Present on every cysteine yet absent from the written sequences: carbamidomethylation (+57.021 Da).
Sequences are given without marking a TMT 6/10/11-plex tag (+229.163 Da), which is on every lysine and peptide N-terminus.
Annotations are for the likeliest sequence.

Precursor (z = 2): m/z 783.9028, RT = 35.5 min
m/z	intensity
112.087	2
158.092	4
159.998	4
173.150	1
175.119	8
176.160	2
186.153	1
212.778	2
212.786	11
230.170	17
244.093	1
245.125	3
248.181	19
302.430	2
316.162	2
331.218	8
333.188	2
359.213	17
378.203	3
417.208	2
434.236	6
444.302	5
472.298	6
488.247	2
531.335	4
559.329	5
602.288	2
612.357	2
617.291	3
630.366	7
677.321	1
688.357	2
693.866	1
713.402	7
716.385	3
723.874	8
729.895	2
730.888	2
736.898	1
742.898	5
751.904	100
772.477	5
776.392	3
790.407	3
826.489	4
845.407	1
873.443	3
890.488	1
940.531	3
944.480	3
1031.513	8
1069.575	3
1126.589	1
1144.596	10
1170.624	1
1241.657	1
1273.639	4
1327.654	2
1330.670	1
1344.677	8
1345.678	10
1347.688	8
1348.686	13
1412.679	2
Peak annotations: imm. R-NH3 = 112.09, y1-NH3 = 158.09, y1 = 175.12, whole tag = 230.17, y2-NH3 = 245.13, y3-NH3 = 316.16, a1 = 331.22, y3 = 333.19, b1 = 359.21, y4-NH3 = 417.21, y4 = 434.24, a2 = 444.30, b2 = 472.30, a3 = 531.34, b3 = 559.33, b4-H2O = 612.36, b4 = 630.37, y6 = 677.32, b5-CH4SO = 713.40, parent-CH4SO²⁺ = 751.90, y7 = 790.41, b6-CH4SO = 826.49, y8-CH4SO = 873.44, b6 = 890.49, b7-CH4SO = 940.53, y9-CH4SO = 944.48, y10-CH4SO = 1031.51, b8-CH4SO = 1069.58, y11-CH4SO = 1144.60, b9-CH4SO = 1170.62, b10-CH4SO = 1241.66
Best hit: EISAM(ox)INETASR
Confidence: 99%
Mods: oxidation on M5
Elemental formula: C61[13C]4H112N17[15N]O24S
Calculated mass: 1565.7922 Da
Error: -0.7 ppm
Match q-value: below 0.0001
Neutral mass: 1565.791 Da
Residues whose order the peaks leave open: N7-E8, A10-S11

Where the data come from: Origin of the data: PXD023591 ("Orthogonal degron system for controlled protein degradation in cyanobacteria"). Source species: Synechococcus elongatus PCC 7942 = FACHB-805. Experimental condition: strain: PCC 7942; method: TMT labelling, nanoLC-MS/MS Q Exactive HF-X, HCD DDA; mixed conditions: uninduced, 2 h induced, 4 h induced degron system (3 replicates each). Digestion enzyme: trypsin.